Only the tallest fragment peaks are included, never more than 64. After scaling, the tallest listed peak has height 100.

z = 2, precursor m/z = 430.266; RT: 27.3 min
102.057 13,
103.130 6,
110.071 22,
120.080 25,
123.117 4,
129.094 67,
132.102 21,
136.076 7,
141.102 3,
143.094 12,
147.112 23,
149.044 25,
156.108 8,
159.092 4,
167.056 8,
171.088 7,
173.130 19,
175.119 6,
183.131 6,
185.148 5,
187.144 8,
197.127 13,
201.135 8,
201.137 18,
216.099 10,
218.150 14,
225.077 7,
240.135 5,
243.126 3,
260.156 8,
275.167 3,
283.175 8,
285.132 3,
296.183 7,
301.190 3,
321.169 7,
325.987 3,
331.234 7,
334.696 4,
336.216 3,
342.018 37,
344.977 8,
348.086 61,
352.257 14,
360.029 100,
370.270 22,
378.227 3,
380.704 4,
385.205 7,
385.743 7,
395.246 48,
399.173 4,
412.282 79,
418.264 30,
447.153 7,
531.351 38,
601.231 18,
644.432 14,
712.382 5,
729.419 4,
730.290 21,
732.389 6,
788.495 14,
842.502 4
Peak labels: 147.112 y_1; 216.099 b_3; 218.150 y_2; 331.234 y_3; 385.743 y_8-H2O(2+); 418.264 y_4; 531.351 y_5; 644.432 y_6; 788.495 y_8
Candidates, best first: {"AGSLISLAK": "high, 99%"}
Modifications: none
Molecular formula: C38H70N10O12
Calculated mass: 858.5175 Da
Cleavages seen: 7 of 8
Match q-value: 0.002
Measured neutral mass: 858.517 Da
Specificity: one end was not made by the enzyme
Order not fixed by the main ion series: G2-S3

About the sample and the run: The protease here was trypsin.